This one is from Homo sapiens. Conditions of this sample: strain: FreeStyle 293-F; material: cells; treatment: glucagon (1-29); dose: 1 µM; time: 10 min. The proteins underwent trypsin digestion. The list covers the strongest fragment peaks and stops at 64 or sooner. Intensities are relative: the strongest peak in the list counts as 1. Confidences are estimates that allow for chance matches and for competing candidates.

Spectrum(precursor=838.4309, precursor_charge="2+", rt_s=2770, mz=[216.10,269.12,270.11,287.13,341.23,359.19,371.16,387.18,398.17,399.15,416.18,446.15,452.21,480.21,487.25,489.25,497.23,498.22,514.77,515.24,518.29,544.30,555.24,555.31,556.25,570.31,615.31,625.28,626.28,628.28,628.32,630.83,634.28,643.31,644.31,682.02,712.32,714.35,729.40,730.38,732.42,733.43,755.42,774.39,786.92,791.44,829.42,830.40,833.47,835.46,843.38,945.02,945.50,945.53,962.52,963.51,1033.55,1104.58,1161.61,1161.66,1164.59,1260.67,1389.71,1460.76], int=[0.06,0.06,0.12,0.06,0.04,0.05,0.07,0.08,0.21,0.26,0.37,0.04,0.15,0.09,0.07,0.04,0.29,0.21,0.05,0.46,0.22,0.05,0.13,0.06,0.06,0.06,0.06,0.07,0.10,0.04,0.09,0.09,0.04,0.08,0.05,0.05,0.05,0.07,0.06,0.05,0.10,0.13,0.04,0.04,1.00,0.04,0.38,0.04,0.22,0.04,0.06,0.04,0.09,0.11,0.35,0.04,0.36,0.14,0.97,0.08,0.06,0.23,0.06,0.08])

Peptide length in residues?
16 residues long.

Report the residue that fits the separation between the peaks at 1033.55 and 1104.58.
The spacing comes out at 71.03. That corresponds to alanine (A), residue mass 71.04.

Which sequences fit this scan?
QSAEVGAAETTLTELR, 99%

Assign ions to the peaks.
216.10 b2, 269.12 b3-H2O, 270.11 b3-NH3, 287.13 b3, 398.17 b4-H2O, 399.15 b4-NH3, 416.18 b4, 487.25 a5, 497.23 b5-H2O, 498.22 b5-NH3, 515.24 b5, 518.29 y4, 555.24 b6-NH3, 615.31 a7, 625.28 b7-H2O, 626.28 b7-NH3, 630.83 y12^2+, 643.31 b7, 714.35 b8, 732.42 y6, 774.39 y15^2+, 829.42 prec-H2O^2+, 833.47 y7, 843.38 b9, 945.50 y8-NH3, 962.52 y8, 1033.55 y9, 1104.58 y10, 1161.61 y11, 1260.67 y12, 1389.71 y13, 1460.76 y14